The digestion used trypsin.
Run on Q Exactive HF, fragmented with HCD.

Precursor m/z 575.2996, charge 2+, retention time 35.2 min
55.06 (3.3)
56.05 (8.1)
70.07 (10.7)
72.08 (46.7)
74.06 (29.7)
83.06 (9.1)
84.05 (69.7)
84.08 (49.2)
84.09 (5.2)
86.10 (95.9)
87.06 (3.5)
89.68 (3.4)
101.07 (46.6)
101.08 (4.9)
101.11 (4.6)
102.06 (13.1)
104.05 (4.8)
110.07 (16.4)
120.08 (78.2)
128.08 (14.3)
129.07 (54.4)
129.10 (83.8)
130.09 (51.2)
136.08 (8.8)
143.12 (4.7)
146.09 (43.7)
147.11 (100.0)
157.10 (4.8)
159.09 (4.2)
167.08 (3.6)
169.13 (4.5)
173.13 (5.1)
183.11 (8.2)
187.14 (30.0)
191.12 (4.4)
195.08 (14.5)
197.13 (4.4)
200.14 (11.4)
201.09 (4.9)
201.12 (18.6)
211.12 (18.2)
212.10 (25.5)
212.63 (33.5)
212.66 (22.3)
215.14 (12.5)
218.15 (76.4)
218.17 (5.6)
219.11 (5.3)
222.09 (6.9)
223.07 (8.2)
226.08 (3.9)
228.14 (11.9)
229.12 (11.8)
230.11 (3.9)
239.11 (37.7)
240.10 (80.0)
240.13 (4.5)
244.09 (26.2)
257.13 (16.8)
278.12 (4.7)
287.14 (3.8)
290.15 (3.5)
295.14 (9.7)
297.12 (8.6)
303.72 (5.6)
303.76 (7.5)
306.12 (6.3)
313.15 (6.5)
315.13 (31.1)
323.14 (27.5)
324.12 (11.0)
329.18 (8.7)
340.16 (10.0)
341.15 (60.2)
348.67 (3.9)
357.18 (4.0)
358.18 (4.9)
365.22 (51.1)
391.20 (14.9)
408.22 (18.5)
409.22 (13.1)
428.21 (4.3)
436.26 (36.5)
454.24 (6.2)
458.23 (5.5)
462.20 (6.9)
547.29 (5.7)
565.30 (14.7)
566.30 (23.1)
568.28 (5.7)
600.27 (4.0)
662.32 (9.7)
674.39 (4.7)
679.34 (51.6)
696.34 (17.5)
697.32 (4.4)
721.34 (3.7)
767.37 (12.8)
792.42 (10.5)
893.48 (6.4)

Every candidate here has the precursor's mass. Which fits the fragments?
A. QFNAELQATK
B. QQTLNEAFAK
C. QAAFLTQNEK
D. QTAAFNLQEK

B, sequence QQTLNEAFAK. Per candidate, the matched b and y ions number 1 for A, 10 for B, 1 for C and 2 for D.

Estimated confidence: very high
Interpreted peaks: 74.06 = imm(T); 84.05 = imm(E-H2O); 84.08 = imm(K-NH3); 86.10 = imm(L/I); 87.06 = imm(N); 101.07 = a1; 101.11 = imm(K); 102.06 = imm(E); 120.08 = imm(F); 129.10 = y1-H2O; 130.09 = y1-NH3; 147.11 = y1; 187.14 = int(TL-CO); 191.12 = int(AF-CO); 197.13 = int(TL-H2O); 200.14 = y2-H2O; 201.09 = int(EA); 201.12 = y2-NH3; 212.10 = int(QT-H2O); 215.14 = int(TL); 218.15 = y2; 219.11 = int(AF); 226.08 = int(NE-H2O); 228.14 = int(LN); 230.11 = int(QT); 239.11 = b2-H2O; 240.10 = b2-NH3; 244.09 = int(NE); 257.13 = b2; 290.15 = int(AFA); 297.12 = int(NEA-H2O); 315.13 = int(NEA); 329.18 = int(TLN); 340.16 = b3-H2O; 341.15 = b3-NH3; 357.18 = int(LNE); 358.18 = b3; 365.22 = y3; 428.21 = int(LNEA); 436.26 = y4; 454.24 = b4-NH3; 458.23 = int(TLNE); 462.20 = int(NEAF); 547.29 = y5-H2O; 565.30 = y5; 566.30 = precursor-H2O++; 662.32 = y6-NH3; 679.34 = y6; 696.34 = b6-H2O; 697.32 = b6-NH3; 767.37 = b7-H2O; 792.42 = y7; 893.48 = y8